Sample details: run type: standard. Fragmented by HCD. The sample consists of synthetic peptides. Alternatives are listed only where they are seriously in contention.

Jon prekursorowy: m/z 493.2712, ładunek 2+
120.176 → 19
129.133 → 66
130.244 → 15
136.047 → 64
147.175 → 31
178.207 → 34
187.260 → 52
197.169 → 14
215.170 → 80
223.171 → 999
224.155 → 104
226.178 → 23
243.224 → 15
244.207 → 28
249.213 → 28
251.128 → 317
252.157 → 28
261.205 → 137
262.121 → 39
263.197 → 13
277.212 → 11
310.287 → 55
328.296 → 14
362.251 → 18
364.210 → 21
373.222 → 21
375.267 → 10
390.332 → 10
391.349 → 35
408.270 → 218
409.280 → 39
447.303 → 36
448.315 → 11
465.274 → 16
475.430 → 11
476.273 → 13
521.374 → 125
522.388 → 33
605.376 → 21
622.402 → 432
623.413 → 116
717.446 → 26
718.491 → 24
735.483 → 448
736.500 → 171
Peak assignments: none
Call: SYITIFNK
Confidence: low, 60%
Could also be: something else (low, 40%)
Observed mass: 984.528 Da